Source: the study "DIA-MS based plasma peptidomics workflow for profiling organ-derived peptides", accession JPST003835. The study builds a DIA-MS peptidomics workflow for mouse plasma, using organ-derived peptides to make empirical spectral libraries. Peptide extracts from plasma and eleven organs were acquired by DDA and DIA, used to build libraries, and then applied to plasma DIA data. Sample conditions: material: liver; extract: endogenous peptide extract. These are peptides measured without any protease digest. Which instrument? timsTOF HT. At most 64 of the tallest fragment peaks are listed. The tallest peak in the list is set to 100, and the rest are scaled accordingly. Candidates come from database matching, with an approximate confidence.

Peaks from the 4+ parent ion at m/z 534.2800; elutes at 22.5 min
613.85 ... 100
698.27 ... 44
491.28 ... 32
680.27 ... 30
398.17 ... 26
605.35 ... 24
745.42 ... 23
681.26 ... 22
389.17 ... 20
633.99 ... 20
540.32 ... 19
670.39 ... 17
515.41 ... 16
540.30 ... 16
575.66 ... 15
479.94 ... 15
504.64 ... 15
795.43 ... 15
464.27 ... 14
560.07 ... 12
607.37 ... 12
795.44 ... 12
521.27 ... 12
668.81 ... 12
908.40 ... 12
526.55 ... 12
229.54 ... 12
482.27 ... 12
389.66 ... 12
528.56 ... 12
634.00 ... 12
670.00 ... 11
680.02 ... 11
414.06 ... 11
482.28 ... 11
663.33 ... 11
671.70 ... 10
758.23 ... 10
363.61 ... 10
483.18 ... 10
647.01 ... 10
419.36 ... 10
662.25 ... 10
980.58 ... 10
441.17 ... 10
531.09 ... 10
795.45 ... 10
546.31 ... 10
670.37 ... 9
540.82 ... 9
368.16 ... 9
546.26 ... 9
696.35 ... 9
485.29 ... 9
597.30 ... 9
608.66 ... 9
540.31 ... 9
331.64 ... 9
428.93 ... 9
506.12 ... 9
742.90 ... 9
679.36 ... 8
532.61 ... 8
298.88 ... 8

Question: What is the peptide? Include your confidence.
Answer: EEHSQSPLFVGKVVDPTHK [0.99]

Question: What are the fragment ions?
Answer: {"a3+": 368.16, "b7-H2O++": 389.17, "b7-NH3++": 389.66, "b7++": 398.17, "y4-H2O+": 464.27, "y4+": 482.27, "b4+": 483.18, "y10++": 540.31, "y10++ isotope": 540.82, "y5+": 597.30, "y11-NH3++": 605.35, "y11++": 613.85, "b18+++": 663.33, "y12++": 670.39, "b6-H2O+": 680.27, "b6-NH3+": 681.26, "b6+": 698.27, "y7+": 795.43, "b8+": 908.40}

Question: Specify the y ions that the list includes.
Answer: y4, y5, y7, y10, y11 and y12.

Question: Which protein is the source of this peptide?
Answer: Alpha-1-antitrypsin 1-5 (Serpina1e, Q00898), residues 395 to 413.